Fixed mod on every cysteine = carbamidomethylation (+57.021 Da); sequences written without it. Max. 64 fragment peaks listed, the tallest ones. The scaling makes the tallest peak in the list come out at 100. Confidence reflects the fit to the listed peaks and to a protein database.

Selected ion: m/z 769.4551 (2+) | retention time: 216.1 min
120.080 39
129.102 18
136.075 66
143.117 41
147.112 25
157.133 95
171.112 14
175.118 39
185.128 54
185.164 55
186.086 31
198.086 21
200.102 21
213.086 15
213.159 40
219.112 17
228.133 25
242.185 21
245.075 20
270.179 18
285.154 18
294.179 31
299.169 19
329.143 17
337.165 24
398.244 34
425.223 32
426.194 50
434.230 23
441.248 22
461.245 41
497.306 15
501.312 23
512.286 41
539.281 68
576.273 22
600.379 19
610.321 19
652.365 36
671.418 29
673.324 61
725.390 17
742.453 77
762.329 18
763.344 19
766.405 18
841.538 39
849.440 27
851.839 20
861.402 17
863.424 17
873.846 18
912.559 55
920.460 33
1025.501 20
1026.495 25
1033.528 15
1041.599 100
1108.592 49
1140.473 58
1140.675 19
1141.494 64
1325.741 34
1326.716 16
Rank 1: VIGQVEAVAAVAAAIR
Confidence: confident, 99%
Modifications: none
Formula: C68H120N20O20
Monoisotopic mass: 1536.8988 Da
Matched intensity: 28%
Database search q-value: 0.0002
Neutral mass: 1536.896 Da
Residues whose order the peaks leave open: V1-I2, A7-V8, A12-I15
Fragment annotation:
175.12 → y1
185.16 → a2
213.16 → b2
242.19 → a3
270.18 → b3
285.15 → GQV internal
299.17 → IGQ internal
497.31 → b5
501.31 → y5
600.38 → y6
671.42 → y7
742.45 → y8
912.56 → y10
1041.60 → y11
1140.68 → y12
1325.74 → y14

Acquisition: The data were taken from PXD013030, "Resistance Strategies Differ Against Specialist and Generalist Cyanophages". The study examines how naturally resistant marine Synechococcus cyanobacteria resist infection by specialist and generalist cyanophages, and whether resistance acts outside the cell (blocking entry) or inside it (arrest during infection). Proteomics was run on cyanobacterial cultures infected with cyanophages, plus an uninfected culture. Sample details: organism: Synechococcus; treatment: cyanophage infection. Protease for the digest: trypsin. Instrument: Q Exactive; fragmentation: HCD.